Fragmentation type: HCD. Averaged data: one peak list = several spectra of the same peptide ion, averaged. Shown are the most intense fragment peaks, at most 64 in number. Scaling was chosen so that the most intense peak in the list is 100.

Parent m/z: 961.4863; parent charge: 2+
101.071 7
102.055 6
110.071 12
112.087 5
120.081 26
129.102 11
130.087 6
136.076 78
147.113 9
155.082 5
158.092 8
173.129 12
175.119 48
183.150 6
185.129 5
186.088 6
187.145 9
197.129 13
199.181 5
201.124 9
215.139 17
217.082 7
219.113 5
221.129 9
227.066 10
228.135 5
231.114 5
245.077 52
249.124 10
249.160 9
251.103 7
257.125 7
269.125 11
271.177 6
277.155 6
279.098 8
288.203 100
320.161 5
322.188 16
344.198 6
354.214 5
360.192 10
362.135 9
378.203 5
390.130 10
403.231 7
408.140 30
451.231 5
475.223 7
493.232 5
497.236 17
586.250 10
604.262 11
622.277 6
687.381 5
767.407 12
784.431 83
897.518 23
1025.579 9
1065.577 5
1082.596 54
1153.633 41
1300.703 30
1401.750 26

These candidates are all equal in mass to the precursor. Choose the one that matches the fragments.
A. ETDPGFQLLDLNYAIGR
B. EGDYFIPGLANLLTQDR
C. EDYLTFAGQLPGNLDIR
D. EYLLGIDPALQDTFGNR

C. Counting the matched b and y ions gives 1 for A, 1 for B, 14 for C and 2 for D.

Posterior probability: 99%
Ions assigned:
101.07	immonium Q
102.06	a1
112.09	immonium R-17
120.08	immonium F
136.08	immonium Y
155.08	int. PG
158.09	y1-17
175.12	y1
186.09	int. GQ
187.15	int. LT-28
197.13	int. LT-18
215.14	int. LT
217.08	a2
219.11	int. FA
221.13	int. TF-28
227.07	b2-18
228.14	int. NL
231.11	int. TF-18
245.08	b2
249.12	int. TF
249.16	int. YL-28
251.10	int. DY-28
257.13	int. AGQ
269.13	int. PGN
271.18	y2-17
277.16	int. YL
279.10	int. DY
288.20	y2
320.16	int. TFA
360.19	int. YLT-18
378.20	int. YLT
390.13	b3-18
403.23	y3
408.14	b3
493.23	int. DYLT
497.24	int. PGNLD
604.26	b5-18
622.28	b5
687.38	y6
767.41	y7-17
784.43	y7
897.52	y8
1025.58	y9
1065.58	y10-17
1082.60	y10
1153.63	y11
1300.70	y12
1401.75	y13